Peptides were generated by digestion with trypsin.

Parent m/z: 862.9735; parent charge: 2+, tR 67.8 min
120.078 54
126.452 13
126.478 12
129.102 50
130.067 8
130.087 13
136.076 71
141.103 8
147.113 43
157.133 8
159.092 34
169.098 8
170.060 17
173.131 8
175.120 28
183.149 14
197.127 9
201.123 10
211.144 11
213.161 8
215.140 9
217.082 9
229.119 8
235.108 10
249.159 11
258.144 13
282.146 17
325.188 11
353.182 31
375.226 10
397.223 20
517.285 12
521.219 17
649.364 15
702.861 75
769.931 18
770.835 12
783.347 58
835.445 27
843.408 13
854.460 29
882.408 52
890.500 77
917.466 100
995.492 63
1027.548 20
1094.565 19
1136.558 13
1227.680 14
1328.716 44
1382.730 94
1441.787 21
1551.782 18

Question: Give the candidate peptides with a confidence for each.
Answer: WPITSLHPFGTLVEK
ID confidence: 0.99
Lower-ranked matches: -

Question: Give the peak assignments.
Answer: y1+ = 147.113, y3+ = 375.226, y8+ = 890.500, y9+ = 1027.548, y11+ = 1227.680, y12+ = 1328.716, y13+ = 1441.787, y14++ = 769.931, b3+ = 397.223, b7+ = 835.445, y1-H2O+ = 129.102, y1-NH3+ = 130.087, y2-H2O+ = 258.144, parent-NH3++ = 854.460, PITSLH internal = 649.364, F immonium = 120.078, W immonium = 159.092

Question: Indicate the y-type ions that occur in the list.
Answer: y1, y3, y8, y9, y11, y12, y13 and y14.

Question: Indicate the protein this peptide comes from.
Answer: RNB domain-containing protein (SMACR_07544, A0A8S8ZWR5), residues 671 to 685.

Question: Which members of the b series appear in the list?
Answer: b3 and b7.